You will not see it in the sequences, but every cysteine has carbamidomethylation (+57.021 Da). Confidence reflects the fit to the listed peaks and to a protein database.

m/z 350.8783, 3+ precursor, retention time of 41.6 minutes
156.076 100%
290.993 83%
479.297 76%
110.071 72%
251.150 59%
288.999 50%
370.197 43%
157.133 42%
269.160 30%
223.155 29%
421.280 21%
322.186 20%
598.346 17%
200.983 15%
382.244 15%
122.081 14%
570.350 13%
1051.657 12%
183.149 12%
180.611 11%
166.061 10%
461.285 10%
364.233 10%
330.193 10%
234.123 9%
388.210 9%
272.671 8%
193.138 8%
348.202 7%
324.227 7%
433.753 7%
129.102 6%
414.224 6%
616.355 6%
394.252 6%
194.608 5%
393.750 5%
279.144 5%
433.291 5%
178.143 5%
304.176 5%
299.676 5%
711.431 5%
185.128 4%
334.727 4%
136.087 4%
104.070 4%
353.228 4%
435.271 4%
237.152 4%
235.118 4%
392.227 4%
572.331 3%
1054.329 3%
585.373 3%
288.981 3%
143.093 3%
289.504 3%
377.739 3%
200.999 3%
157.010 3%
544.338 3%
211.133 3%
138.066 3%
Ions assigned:
156.076	y1
479.297	y4
110.071	imm. H
251.150	y2-H2O
157.133	a2
269.160	y2
322.186	b3
382.244	y3
461.285	y4-H2O
364.233	y3-H2O
388.210	int HLH
348.202	int LHP
324.227	int PLL
433.753	y7 2+
616.355	y5
304.176	b3-H2O
185.128	b2
435.271	b4
572.331	b5
289.504	y7 3+
544.338	a5
138.066	y1-H2O
Potential peptides:
#1 ALHLHPLLH | 99%
Mods: none
Molecular formula: C50H79N15O10
Share of listed intensity explained: 51%
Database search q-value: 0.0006
Protein match: G patch domain-containing protein 8 (GPATCH8, Q9UKJ3)
Position in protein: 1478-1486

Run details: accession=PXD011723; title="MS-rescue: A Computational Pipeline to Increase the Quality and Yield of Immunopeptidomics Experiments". Sampled organism(s): Homo sapiens. No protease was used to prepare these peptides. Instrument used: Orbitrap Fusion Lumos.